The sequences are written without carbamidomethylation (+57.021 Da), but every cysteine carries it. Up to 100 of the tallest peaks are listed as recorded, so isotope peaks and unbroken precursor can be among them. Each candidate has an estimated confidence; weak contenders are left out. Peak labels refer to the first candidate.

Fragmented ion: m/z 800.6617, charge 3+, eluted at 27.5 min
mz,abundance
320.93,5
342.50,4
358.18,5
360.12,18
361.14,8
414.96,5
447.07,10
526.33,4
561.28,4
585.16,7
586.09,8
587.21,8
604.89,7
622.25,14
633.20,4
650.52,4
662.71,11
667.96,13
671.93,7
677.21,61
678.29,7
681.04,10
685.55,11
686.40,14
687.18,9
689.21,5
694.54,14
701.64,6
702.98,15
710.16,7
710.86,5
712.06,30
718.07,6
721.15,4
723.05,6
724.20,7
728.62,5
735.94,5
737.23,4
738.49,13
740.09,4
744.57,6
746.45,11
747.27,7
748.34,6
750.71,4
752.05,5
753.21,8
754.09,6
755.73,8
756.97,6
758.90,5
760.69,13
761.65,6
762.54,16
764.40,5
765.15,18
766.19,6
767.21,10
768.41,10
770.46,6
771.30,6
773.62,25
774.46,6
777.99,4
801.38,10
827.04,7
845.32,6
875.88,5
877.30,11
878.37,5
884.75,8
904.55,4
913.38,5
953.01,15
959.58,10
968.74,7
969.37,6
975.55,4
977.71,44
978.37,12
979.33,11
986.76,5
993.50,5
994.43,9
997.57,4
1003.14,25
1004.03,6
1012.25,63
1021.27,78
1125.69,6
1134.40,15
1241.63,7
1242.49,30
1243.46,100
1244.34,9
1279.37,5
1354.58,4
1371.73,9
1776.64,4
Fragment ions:
- 360.12: y3 +PED
- 447.07: y4 +S
- 633.20: y6 +GE
- 877.30: y8 +ED
- 978.37: y9 +T
- 1279.37: y12 +SDV
- 677.21: b6
- 764.40: b7 +S
- 993.50: b9 +TQ
- 561.28: b10^2 +Q
- 604.89: b11^2 +S
- 662.71: b12^2 +D
- 712.06: b13^2 +V
- 762.54: b14^2 +T
- 827.04: b15^2 +E
- 977.71: b18^2 +DGE
- 1021.27: b19^2 +S
- 1134.40: b21^2 +PE
- 746.45: b7-H2O
- 702.98: b13-H2O^2
- 1012.25: b19-H2O^2
- 678.29: b6 13C
- 878.37: y8 13C
Call: HQPGQESTQQSDVTEDGESPED
Confidence in the match: very strong
Modified residues: none
Formula: C94H142N28O46
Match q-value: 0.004
Organism: Mus musculus
Observed mass: 2398.963 Da
Residues the ladder does not order: H1-E6, T8-Q9, G17-E18, P20-E21

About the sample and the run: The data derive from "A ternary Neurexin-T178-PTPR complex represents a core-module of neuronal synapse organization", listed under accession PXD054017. Species listed for the study: Mus musculus and Rattus norvegicus. Conditions of this sample: material: brain membrane fraction; treatment: affinity purification with anti-NXPH3; method: Orbitrap Elite, CID top10. Proteolytic enzyme: trypsin. Peptides were fragmented with CID. Fragments were measured at unit resolution, so match them within 0.5 m/z.